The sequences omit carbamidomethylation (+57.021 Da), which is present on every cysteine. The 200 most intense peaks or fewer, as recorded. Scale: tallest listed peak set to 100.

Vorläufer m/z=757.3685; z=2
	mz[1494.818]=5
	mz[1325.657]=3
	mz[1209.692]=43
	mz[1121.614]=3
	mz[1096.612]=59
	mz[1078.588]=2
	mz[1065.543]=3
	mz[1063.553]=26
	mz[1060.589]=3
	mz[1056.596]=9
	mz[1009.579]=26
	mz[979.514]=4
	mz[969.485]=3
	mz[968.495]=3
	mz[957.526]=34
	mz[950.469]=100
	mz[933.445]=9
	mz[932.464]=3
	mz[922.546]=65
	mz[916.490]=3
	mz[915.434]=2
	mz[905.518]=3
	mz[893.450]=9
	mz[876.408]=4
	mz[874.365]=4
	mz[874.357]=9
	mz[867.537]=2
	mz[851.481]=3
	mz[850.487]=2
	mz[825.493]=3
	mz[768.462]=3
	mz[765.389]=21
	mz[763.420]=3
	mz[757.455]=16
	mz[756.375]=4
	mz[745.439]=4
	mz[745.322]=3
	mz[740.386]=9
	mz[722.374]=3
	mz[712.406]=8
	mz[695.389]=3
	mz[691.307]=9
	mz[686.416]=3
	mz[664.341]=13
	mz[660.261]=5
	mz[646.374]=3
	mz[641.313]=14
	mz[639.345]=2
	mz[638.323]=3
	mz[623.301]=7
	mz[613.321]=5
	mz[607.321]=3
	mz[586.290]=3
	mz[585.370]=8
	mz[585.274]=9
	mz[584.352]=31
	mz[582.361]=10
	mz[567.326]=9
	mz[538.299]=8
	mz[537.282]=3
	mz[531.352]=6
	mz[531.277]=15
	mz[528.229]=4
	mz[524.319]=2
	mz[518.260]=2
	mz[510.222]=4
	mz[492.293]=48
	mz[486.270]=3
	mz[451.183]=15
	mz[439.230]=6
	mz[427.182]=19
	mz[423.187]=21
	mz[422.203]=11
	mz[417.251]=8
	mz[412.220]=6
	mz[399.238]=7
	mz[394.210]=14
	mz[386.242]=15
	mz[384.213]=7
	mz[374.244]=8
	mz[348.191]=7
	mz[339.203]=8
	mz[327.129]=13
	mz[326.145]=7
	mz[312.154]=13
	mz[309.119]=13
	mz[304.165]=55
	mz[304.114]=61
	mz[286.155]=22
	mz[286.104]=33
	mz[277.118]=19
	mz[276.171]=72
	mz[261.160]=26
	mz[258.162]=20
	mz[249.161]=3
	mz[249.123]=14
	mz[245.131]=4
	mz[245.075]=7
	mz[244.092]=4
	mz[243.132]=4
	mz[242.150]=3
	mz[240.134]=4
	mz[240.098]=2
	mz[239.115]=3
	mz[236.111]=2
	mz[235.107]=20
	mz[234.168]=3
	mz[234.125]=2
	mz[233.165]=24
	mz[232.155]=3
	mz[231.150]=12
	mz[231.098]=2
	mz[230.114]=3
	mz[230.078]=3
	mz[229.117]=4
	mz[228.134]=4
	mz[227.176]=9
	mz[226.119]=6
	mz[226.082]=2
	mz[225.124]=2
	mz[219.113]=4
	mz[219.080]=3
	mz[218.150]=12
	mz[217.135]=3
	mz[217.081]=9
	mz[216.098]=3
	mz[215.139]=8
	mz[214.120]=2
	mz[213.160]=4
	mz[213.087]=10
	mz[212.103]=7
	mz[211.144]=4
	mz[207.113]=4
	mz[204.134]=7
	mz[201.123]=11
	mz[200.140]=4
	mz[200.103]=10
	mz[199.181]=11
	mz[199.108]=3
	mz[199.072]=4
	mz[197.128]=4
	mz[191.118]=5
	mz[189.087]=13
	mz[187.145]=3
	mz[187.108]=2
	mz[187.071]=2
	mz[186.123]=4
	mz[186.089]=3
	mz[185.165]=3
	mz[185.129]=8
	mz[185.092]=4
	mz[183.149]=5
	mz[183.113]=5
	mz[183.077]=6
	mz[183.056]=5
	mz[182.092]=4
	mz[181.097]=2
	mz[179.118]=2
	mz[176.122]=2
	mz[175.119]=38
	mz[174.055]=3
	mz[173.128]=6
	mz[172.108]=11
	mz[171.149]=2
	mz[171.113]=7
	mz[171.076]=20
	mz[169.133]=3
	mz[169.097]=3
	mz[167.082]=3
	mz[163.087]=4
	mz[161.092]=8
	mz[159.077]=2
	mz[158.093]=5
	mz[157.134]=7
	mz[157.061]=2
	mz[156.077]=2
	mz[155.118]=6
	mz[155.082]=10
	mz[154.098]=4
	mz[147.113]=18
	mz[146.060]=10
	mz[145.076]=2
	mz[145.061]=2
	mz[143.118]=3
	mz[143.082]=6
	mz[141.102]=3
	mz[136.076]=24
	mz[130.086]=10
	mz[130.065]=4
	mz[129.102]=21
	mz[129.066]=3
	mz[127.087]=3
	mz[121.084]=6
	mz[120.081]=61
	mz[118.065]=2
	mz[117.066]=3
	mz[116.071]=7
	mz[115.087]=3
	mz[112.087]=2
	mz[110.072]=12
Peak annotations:
ion	m/z
y1 +R	175.119
y4 +GLF	492.293
y5 +N[Deamidated]	607.321
y6 +G	664.341
y7 +T	765.389
y8 +Q	893.450
y9 +G	950.469
y10 +I	1063.553
y12 +DF	1325.657
b2 +ST	189.087
b3 +D	304.114
b4 +F	451.183
y1-NH3	158.093
y9-H2O	932.464
y9-NH3	933.445
b2-H2O	171.076
b3-H2O	286.104
a2	161.092
a4	423.187
GN[Deamidated]G internal	230.078
Imm-R-NH3	112.087
Imm-F	120.081
Imm-F M+1	121.084
y1 M+1	176.122
Rank 1: STDFIGQTGN[Deamidated]GLFR [very strong, 98%]
Formula: C66H100N18O23
Matched intensity: 27%
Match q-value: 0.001
Precursor neutral mass: 1512.722 Da
Residues the ladder does not order: S1-T2, G11-F13

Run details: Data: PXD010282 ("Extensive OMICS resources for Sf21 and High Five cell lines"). Species listed for the study: Spodoptera frugiperda and Trichoplusia ni. Enzymatic digestion was performed using trypsin. Fragments with a clear isotope pattern were recalculated as singly charged ions.